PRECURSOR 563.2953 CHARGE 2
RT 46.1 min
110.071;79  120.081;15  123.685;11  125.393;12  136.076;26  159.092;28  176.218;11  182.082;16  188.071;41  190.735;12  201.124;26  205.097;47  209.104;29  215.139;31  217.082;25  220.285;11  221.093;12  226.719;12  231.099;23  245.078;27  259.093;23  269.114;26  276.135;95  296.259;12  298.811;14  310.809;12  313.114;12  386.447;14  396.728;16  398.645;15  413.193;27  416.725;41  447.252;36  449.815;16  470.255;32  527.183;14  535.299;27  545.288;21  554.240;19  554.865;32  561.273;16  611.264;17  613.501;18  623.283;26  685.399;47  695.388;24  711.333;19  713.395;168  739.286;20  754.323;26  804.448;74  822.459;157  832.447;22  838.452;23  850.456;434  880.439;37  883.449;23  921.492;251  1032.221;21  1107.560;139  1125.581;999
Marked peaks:
205.10	y1
276.14	y2
413.19	y3
883.45	y7
713.40	b6
850.46	b7
921.49	b8
695.39	b6-H2O
832.45	b7-H2O
416.73	b7-H2O^2
215.14	a2
685.40	a6
822.46	a7
1125.58	p
110.07	Imm-H
159.09	Imm-W
Sequence: ELQRSVHAW
Match confidence: 0.98
Mods: none
Molecular formula: C50H76N16O14
Precursor error: +3.0 ppm
Explained intensity: 69%
Order taken from the database: E1-L2, Q3-V6

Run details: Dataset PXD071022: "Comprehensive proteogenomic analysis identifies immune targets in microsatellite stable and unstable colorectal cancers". The sample comes from Homo sapiens. Sample details: material: primary tumor tissue (large intestine); clinical group: colorectal adenocarcinoma; extract: HLA class I peptides (W6/32 immunoprecipitation). These are peptides measured without any protease digest. Measured on Orbitrap Ascend.